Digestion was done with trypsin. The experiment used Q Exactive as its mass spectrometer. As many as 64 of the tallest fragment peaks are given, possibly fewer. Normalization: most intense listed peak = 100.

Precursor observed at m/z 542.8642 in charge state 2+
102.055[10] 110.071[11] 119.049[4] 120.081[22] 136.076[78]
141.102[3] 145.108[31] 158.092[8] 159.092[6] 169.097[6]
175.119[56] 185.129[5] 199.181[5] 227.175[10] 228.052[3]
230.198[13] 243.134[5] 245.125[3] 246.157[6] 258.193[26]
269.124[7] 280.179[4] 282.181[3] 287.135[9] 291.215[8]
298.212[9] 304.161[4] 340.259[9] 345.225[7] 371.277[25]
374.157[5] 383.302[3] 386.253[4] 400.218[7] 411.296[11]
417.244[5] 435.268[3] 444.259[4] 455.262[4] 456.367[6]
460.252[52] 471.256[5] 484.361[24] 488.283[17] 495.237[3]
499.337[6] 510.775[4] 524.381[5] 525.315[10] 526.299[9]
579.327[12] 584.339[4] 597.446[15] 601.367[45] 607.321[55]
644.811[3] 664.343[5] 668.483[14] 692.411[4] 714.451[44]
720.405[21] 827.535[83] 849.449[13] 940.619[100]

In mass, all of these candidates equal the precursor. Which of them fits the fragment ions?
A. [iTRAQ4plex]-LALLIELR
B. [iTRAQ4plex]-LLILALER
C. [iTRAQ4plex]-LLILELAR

B, [iTRAQ4plex]-LLILALER.

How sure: 98%
Matched peaks:
- 827.535: y7
- 175.119: y1
- 601.367: y5
- 714.451: y6
- 145.108: intact tag
- 258.193: b1
- 371.277: b2
- 484.361: b3
- 488.283: y4
- 597.446: b4
- 668.483: b5
- 230.198: a1
- 411.296: internal LILA
- 227.175: internal LI
- 102.055: imm. E
- 340.259: internal LIL
- 298.212: internal ILA
- 287.135: y2-NH3
- 158.092: y1-NH3
- 400.218: y3-NH3
- 456.367: a3
- 199.181: internal LI-CO
- 243.134: internal LE
- 185.129: internal LA
- 471.256: y4-NH3
- 417.244: y3
- 304.161: y2
- 584.339: y5-NH3